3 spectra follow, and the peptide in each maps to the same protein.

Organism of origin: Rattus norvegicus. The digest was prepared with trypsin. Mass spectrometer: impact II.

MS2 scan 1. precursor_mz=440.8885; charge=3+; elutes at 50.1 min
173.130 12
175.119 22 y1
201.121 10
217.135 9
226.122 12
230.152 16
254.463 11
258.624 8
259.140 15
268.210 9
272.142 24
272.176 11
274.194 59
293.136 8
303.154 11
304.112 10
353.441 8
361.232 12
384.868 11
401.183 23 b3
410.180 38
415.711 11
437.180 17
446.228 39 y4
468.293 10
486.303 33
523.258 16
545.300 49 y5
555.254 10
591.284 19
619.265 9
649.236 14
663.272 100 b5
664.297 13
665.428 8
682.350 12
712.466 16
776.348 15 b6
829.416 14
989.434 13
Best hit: RDEFDIVGDVR 99%

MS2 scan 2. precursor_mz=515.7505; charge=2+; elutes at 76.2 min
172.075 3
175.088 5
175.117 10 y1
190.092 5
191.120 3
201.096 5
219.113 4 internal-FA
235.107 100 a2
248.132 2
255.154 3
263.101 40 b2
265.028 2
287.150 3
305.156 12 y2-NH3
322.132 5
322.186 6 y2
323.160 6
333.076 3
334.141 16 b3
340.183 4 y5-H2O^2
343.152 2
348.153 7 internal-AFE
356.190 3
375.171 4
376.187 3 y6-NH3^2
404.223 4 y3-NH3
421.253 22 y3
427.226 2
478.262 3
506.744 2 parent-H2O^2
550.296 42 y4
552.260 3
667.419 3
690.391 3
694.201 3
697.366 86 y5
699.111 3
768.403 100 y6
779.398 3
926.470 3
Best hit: DFAFEVFR 99%

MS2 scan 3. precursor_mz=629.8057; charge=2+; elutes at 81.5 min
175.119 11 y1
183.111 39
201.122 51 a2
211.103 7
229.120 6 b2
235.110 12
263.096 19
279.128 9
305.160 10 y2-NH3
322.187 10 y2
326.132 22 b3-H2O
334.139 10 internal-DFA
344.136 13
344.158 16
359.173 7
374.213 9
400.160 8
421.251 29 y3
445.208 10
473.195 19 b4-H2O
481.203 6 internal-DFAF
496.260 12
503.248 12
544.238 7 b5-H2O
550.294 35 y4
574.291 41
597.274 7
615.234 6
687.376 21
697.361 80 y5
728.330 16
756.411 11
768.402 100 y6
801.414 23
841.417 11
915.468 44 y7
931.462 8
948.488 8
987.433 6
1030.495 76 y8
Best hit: EVDFAFEVFR 99%

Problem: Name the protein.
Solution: Alanine--glyoxylate aminotransferase 2, mitochondrial (Agxt2, Q64565).

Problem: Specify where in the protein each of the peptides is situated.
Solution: RDEFDIVGDVR (420-430), EVDFAFEVFR (491-500), DFAFEVFR (493-500).

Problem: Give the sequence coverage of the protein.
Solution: Coverage by residue: 21 of 512 (4%).